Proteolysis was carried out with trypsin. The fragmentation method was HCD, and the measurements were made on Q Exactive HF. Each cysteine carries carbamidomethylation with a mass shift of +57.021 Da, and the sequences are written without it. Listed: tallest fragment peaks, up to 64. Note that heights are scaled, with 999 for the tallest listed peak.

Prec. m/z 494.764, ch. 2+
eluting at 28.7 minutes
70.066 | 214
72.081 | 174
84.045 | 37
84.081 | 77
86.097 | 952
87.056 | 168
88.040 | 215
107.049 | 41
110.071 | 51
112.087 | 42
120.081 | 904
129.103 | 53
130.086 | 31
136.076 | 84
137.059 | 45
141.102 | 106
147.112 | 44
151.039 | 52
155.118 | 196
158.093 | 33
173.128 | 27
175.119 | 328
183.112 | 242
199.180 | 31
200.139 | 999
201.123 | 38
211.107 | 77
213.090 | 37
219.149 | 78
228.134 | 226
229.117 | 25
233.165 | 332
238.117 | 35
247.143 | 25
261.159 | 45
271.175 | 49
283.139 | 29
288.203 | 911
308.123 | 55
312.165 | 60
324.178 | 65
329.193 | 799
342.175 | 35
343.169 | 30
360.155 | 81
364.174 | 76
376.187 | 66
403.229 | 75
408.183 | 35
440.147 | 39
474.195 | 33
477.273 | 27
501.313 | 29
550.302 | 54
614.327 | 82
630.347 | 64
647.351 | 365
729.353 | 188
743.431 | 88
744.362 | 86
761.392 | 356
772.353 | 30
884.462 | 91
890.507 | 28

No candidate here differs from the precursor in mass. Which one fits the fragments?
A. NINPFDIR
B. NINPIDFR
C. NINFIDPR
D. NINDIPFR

Best fit: A

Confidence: confident
Peak annotations: Imm-P = 70.07; Imm-L/I = 86.10; a1+ = 87.06; Imm-D = 88.04; Imm-R-NH3 = 112.09; Imm-F = 120.08; y1-NH3+ = 158.09; y1+ = 175.12; a2+ = 200.14; int. DI-CO = 201.12; b2-NH3+ = 211.11; b2+ = 228.13; int. DI = 229.12; y2-NH3+ = 271.18; y2+ = 288.20; y5++ = 324.18; b3+ = 342.18; int. PFD = 360.16; int. FDI = 376.19; y3+ = 403.23; int. NPFD = 474.20; y4+ = 550.30; y5+ = 647.35; y6-NH3+ = 744.36; y6+ = 761.39